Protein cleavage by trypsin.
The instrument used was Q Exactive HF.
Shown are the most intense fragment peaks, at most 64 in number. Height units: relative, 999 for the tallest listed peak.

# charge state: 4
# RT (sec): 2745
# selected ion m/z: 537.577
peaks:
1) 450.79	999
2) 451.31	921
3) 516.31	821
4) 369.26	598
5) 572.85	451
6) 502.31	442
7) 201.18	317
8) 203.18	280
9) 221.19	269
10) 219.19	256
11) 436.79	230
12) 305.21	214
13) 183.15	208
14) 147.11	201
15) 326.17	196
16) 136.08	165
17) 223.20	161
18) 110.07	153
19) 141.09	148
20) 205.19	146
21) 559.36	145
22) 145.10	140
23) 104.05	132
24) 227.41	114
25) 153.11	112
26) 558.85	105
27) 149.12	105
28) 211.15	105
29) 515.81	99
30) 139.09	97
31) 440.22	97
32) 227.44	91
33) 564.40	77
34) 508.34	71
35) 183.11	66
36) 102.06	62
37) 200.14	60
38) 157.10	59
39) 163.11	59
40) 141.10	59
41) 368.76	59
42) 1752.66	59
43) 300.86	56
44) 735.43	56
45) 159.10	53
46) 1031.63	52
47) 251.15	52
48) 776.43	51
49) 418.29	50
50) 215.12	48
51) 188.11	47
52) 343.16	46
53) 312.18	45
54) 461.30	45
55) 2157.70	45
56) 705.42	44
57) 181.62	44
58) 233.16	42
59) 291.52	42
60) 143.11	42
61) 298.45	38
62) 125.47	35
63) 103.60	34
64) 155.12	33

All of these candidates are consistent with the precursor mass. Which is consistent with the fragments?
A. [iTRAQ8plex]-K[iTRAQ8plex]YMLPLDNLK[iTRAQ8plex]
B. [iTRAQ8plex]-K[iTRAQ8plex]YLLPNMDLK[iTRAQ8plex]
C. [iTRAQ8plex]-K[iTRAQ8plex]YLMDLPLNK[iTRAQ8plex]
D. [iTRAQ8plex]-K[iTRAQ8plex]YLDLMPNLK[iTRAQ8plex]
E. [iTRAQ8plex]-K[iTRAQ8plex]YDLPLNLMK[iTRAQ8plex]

Option A, [iTRAQ8plex]-K[iTRAQ8plex]YMLPLDNLK[iTRAQ8plex]. A count of matched b and y ions gives 10 for A, 4 for B, 6 for C, 5 for D and 3 for E.

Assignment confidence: confident, 99%
Identified fragments:
immonium M	104.05
immonium Y	136.08
whole tag	305.21
internal LDN	343.16
b1++	369.26
b2++	450.79
y1	451.31
y6++	502.31
b3++	516.31
y7++	558.85
y7++ iso1	559.36
y2	564.40
b4++	572.85
b7++	735.43
y4-NH3	776.43
b3	1031.63